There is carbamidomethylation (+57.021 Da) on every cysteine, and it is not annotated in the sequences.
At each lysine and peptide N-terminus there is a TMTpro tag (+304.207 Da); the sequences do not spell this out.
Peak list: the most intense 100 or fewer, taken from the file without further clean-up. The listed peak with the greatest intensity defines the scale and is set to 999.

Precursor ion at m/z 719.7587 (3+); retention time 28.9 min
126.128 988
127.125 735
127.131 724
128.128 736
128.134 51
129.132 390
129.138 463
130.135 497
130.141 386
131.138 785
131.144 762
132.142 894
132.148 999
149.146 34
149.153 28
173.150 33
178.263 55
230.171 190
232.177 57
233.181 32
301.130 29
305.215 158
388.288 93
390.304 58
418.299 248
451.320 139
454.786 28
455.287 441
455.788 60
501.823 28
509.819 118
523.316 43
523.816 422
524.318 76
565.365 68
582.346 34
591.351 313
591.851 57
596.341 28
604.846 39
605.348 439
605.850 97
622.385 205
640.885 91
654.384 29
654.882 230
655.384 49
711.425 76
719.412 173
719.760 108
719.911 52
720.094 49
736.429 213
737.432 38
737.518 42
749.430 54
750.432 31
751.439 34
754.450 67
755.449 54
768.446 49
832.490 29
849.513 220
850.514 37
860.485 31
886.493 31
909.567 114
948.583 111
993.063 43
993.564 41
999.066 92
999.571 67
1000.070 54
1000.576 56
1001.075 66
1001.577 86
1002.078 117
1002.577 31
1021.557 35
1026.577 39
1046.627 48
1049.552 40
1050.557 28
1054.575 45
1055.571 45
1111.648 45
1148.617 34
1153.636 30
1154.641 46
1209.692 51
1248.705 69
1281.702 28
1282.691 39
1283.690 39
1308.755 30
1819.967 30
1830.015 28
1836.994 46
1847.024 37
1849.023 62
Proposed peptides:
#1 KGDHYVLNGNK [99%]
Elemental formula: C78[13C]21H160N20[15N]6O26
Calculated mass: 2156.2524 Da
Error: +0.9 ppm
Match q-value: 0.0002
Protein: Isovaleryl-CoA dehydrogenase, mitochondrial (Ivd, Q9JHI5)
Species: Mus musculus
Observed mass: 2156.254 Da
Order taken from the database: G2-D3
Peaks accounted for:
reporter ion	132.148
reporter ion	126.128
reporter ion	132.142
reporter ion	131.138
reporter ion	131.144
reporter ion	128.128
reporter ion	127.125
reporter ion	127.131
reporter ion	130.135
reporter ion	129.138
b3^2	455.287
b5^2	605.348
b4^2	523.816
reporter ion	129.132
reporter ion	130.141
b6^2	654.882
y5	849.513
y4	736.429
y3	622.385
tag ion	305.215
y1	451.320
b3	909.567
y6	948.583
p^3	719.760
b5^2 isotope	605.850
b4^2 isotope	524.318
b7^2	711.425
y8	1248.705
y2	565.365
b3^2 isotope	455.788
reporter ion	128.134
b5	1209.692
b8^2	768.446
b6^2 isotope	655.384
p^3 isotope	720.094
b4	1046.627
y7	1111.648
b1	737.518
y4 isotope	737.432
y5 isotope	850.514
b6	1308.755
internal-HY	301.130
y5-17	832.490
b5-18^2	596.341

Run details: Sample organism: Mus musculus. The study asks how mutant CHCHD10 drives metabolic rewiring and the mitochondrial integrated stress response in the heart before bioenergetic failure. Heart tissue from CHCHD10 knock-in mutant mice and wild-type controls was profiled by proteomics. Conditions of this sample: material: heart. The digest was prepared with trypsin. Spectra were recorded on Orbitrap Fusion Lumos using HCD fragmentation.